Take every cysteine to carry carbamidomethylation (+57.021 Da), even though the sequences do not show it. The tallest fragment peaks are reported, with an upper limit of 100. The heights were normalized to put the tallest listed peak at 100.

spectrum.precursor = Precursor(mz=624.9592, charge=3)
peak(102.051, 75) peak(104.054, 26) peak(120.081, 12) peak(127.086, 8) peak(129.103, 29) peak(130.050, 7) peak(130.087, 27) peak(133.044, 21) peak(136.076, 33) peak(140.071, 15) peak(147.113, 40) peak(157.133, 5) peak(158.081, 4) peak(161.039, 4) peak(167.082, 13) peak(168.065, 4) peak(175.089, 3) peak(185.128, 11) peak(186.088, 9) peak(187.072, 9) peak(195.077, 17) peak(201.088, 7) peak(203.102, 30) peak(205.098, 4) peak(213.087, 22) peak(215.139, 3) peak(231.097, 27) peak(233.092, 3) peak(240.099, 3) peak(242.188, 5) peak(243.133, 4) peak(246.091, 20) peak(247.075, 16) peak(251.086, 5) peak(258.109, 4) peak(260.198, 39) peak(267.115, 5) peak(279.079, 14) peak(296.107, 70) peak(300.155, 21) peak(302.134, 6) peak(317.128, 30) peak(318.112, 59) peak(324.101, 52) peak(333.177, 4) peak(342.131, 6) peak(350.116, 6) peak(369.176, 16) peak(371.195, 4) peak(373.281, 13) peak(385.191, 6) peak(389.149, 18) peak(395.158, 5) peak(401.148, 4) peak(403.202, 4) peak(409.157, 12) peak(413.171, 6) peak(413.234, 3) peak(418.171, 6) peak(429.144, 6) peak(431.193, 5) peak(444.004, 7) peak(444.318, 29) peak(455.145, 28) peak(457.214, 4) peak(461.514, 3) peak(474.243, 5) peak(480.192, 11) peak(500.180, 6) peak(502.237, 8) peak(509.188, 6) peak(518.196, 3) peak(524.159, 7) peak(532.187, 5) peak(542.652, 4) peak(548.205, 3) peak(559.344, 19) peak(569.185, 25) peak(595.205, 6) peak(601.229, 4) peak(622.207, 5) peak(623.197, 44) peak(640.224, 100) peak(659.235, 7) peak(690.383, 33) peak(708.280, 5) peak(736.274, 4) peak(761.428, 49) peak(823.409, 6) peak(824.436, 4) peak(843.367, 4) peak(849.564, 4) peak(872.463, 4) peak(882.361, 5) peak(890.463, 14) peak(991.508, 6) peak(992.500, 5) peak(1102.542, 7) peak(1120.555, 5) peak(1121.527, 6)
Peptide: CYMNAIETEAMDALLK (99%)
Modifications: only the fixed ones
Elemental formula: C79H129N19O27S3
Theoretical neutral mass: 1871.8467 Da
Error: +4.8 ppm
Matched intensity: 73%
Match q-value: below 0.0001
From protein: Uncharacterized protein (HMPREF9195_01905, A0AA87TEF7)
Precursor neutral mass: 1871.856 Da
Residues whose order the peaks leave open: C1-Y2
Fragment ions: {"M immonium": 104.054, "y1-H2O": 129.103, "y1-NH3": 130.087, "a1": 133.044, "Y immonium": 136.076, "y1": 147.113, "internal-AI-CO": 157.133, "internal-AI": 185.128, "internal-NA": 186.088, "internal-DA": 187.072, "internal-EA": 201.088, "internal-ET-CO": 203.102, "internal-ET-H2O": 213.087, "internal-IE-CO": 215.139, "internal-ET": 231.097, "y2-H2O": 242.188, "internal-IE": 243.133, "internal-MN": 246.091, "internal-MD": 247.075, "y2": 260.198, "a2": 296.107, "internal-DAL": 300.155, "internal-TEA": 302.134, "internal-MNA": 317.128, "internal-AMD": 318.112, "b2": 324.101, "y3": 373.281, "internal-AMDA": 389.149, "internal-YMN": 409.157, "internal-MDAL": 431.193, "y4": 444.318, "b3": 455.145, "internal-YMNA": 480.192, "y5": 559.344, "b4": 569.185, "b5-H2O": 622.207, "b5-NH3": 623.197, "b5": 640.224, "y6": 690.383, "b6-NH3": 736.274, "y7": 761.428, "y8-H2O": 872.463, "b7": 882.361, "y8": 890.463, "y9": 991.508, "y10-H2O": 1102.542, "y10": 1120.555}

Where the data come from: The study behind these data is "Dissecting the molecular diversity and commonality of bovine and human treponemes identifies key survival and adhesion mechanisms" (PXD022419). Experimental condition: material: cell pellet. The proteins had been digested by trypsin. Instrument | Q Exactive.